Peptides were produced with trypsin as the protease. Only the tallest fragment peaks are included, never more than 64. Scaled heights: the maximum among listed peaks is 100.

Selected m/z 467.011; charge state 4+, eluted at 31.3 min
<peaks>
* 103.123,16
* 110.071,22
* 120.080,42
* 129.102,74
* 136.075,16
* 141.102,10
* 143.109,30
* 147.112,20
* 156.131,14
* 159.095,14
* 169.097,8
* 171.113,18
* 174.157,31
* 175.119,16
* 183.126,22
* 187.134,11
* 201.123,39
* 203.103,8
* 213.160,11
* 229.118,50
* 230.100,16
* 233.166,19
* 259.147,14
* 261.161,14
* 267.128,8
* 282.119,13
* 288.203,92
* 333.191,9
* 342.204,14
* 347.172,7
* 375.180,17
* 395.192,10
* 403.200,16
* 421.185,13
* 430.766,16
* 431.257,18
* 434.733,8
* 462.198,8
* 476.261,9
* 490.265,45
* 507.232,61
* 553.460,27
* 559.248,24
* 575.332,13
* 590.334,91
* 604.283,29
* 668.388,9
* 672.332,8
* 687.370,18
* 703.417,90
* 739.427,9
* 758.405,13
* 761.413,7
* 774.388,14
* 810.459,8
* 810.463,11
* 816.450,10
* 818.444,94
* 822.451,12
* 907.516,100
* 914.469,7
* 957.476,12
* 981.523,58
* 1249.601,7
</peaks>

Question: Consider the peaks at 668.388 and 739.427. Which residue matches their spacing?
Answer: The gap is 71.039, which matches alanine (A), residue mass 71.037.

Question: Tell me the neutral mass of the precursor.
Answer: (m/z − 1.00728) × 4 = 1864.015 Da.

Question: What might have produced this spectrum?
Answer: SGHPGAPLGLAPAAHVVWK
Posterior probability: 99%
Close rivals: none

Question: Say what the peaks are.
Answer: {"y1": 147.112, "y2": 333.191, "y5": 668.388, "y6": 739.427, "y7": 810.463, "y8": 907.516, "b3": 282.119, "b6": 507.232, "b7": 604.283, "b9": 774.388, "y1-H2O": 129.102, "Imm-H": 110.071, "Imm-W": 159.095}

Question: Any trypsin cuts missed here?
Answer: No missed sites.